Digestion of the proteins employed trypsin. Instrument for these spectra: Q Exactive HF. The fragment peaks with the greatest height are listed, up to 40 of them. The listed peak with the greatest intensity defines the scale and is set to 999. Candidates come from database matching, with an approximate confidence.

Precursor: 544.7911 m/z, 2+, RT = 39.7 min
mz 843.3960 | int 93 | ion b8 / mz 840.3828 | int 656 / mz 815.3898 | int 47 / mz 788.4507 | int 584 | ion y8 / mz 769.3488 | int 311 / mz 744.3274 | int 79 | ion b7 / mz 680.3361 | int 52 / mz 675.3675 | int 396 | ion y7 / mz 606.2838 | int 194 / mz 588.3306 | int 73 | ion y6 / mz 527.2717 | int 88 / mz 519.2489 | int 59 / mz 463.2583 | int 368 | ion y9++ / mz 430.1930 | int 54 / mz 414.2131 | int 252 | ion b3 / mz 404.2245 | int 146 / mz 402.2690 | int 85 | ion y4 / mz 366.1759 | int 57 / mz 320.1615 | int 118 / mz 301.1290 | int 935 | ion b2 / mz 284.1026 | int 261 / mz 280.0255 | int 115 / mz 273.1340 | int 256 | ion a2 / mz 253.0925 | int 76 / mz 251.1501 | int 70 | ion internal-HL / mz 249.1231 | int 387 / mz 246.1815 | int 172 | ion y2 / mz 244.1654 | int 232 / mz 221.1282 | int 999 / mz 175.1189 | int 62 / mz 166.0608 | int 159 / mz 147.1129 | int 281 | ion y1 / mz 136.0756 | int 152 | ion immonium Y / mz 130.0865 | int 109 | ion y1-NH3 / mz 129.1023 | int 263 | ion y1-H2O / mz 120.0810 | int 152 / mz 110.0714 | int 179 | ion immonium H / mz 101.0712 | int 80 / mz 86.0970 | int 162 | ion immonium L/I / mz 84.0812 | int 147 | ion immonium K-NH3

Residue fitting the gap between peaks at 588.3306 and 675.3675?
The separation is 87.0369, consistent with serine (S) at residue mass 87.0320.

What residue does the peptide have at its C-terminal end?
Lysine, symbol K.

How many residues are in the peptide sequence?
Number of residues: 10.

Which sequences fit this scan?
YHLSGEGVVK (prob. 99%)
Likely co-fragmented peptide: TFAYSDTQR, charge 2, m/z 544.75; its peaks: 175.1189 y1, 249.1231 b2, 320.1615 b3, 404.2245 y3, 519.2489 y4, 606.2838 y5, 769.3488 y6, 840.3828 y7